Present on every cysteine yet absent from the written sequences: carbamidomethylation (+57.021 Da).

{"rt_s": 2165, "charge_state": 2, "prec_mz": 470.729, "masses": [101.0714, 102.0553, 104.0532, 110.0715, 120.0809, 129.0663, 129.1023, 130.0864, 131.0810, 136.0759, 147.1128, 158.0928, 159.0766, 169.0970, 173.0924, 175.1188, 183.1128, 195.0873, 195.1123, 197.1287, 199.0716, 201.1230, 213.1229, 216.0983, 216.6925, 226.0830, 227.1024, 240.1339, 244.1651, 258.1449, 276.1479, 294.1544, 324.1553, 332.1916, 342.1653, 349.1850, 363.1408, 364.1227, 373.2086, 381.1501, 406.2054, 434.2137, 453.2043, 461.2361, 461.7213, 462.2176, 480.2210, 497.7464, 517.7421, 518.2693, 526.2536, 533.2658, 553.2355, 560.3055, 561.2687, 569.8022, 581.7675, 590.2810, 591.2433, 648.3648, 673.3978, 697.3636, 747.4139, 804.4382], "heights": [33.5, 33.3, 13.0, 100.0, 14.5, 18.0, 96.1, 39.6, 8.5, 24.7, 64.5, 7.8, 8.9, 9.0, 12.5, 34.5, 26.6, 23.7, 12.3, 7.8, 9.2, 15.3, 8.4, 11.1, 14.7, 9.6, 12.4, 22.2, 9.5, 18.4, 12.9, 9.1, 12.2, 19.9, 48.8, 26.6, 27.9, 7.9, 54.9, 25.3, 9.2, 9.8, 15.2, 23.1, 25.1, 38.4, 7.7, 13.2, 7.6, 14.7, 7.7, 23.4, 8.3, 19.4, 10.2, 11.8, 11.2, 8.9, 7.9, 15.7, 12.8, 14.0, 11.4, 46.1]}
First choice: ENHVEGQK, 99%
Molecular formula: C38H61N13O15
Intensity explained: 49%
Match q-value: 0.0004
Source protein: Cytoplasmic dynein 1 heavy chain 1 (DYNC1H1, Q14204)
Taxon: Homo sapiens
Observed mass: 939.443 Da
Specificity: one end was not made by the enzyme
Stretches of unproven order: G6-Q7
Marked peaks: 147.1128 (y(1)) | 332.1916 (y(3)) | 461.2361 (y(4)) | 560.3055 (y(5)) | 697.3636 (y(6)) | 349.1850 (y(6)++) | 406.2054 (y(7)++) | 381.1501 (b(3)) | 480.2210 (b(4)) | 129.1023 (y(1)-H2O) | 130.0864 (y(1)-NH3) | 258.1449 (y(2)-NH3) | 226.0830 (b(2)-H2O) | 363.1408 (b(3)-H2O) | 364.1227 (b(3)-NH3) | 102.0553 (a(1)) | 216.0983 (a(2)) | 461.7213 (prec-H2O++) | 462.2176 (prec-NH3++) | 101.0714 (imm Q) | 110.0715 (imm H)

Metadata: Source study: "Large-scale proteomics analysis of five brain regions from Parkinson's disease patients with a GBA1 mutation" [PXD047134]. Source species: Homo sapiens. Sample details: material: brain tissue; clinical group: idiopathic Parkinson's disease. Protein cleavage by trypsin. Data were collected with HCD fragmentation on Q Exactive HF.